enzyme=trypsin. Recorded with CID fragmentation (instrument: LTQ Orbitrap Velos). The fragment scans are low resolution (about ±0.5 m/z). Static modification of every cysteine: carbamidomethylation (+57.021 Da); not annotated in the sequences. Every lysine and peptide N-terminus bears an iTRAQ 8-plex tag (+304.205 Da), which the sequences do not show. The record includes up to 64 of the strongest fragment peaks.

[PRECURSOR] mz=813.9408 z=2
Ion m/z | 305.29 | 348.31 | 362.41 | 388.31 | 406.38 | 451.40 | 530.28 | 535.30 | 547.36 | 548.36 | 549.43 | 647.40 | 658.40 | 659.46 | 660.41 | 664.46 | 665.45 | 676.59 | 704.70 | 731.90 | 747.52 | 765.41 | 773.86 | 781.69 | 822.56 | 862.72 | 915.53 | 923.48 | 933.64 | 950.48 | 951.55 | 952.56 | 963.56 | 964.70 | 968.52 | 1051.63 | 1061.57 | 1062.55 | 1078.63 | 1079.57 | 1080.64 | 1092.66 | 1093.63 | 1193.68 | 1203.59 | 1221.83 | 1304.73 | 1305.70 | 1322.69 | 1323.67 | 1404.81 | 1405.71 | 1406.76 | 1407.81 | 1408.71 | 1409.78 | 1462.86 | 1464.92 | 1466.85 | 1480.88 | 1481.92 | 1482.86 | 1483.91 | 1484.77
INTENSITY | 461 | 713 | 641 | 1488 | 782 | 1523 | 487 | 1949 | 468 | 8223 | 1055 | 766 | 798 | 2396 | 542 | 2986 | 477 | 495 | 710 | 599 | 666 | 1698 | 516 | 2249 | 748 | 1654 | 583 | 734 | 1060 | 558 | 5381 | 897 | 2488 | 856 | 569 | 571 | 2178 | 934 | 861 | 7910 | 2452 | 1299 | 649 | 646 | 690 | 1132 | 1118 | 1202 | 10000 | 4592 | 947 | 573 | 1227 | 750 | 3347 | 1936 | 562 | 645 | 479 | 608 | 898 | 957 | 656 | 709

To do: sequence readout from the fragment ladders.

The neutral mass is 1625.867 Da for the 2+ precursor at m/z 813.9408.

The y series is read from the C-terminus and starts from water plus a proton (19.018):
y1 451.40: +432.38 = K(+304.21)
y2 548.36: +96.96 = P
y3 676.59: +128.23 = Q
y ion 862.72: +186.13 = a gap that fits W, or A + D, or E + G, or S + V (order open)
y ion 963.56: +100.84 = T
y ion 1092.66: +129.10 = E
y ion 1221.83: +129.17 = E
The whole peptide (MH+) lies 405.04 above the last y ion, matching T with the terminal +304.21

The b-ion series, read from the N-terminus, with a start of 1.007 (one proton):
b1 406.38: +405.37 = T with the terminal +304.21
b2 535.30: +128.92 = E
b3 664.46: +129.16 = E
b4 765.41: +100.95 = T
b5 822.56: +57.15 = G
b6 951.55: +128.99 = E
b7 1079.57: +128.02 = Q
From the last b ion to the whole peptide (MH+ - H2O): 529.29 = a gap that fits K(+304.21) + P (order open)

Spectrum assigned to TEETGEQPK (calc. 1625.872 Da).

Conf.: 0.99
Annotation: 406.38 b1+; 451.40 y1+; 530.28 y2-H2O+; 535.30 b2+; 548.36 y2+; 549.43 y2+ 13C; 647.40 b3-NH3+; 658.40 y3-H2O+; 659.46 y3-NH3+; 660.41 y3-NH3+ 13C; 664.46 b3+; 665.45 b3+ 13C; 676.59 y3+; 747.52 b4-H2O+; 765.41 b4+; 822.56 b5+; 862.72 y5+; 923.48 a6+; 933.64 b6-H2O+; 951.55 b6+; 952.56 b6+ 13C; 963.56 y6+; 964.70 y6+ 13C; 1051.63 a7+; 1061.57 b7-H2O+; 1079.57 b7+; 1080.64 b7+ 13C; 1092.66 y7+; 1093.63 y7+ 13C; 1203.59 y8-H2O+; 1221.83 y8+